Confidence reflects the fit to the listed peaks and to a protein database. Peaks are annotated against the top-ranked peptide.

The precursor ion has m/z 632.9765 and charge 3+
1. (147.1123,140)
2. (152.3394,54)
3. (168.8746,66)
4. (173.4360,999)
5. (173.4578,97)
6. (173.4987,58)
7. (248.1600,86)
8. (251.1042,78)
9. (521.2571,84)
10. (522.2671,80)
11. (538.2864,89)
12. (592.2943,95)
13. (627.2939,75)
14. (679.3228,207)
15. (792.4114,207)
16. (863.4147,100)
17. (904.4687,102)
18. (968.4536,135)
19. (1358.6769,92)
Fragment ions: y1 147.11, y2 248.16, y5 521.26, y6 592.29, prec-NH3^3+ 627.29, y7 679.32, y8 792.41, b7-H2O 863.41, b8 968.45
Leading candidate: TREYM(ox)IASHLSAESGTK
Est. probability: 0.90
Runners-up: none close
Modifications: oxidation on M5
Molecular formula: C79H129N23O29S
Theoretical neutral mass: 1895.9047 Da
Precursor error: +1.6 ppm
Explained intensity: 40%
Backbone bonds with an ion: 7 of 16
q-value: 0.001
Protein: Nicotinate-nucleotide--dimethylbenzimidazole phosphoribosyltransferase (cobT, Q180T6)
Organism: Clostridioides difficile
Order not fixed by the main ion series: T1-S8, E13-G15

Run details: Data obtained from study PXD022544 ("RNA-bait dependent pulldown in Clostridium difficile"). The material is from Clostridioides difficile 630. Recorded for this sample: strain: 630; material: cell lysate; extract: RNA-bait pull-down eluate (streptavidin beads). Enzyme used for proteolysis: trypsin. Which instrument and fragmentation? Orbitrap Fusion and HCD.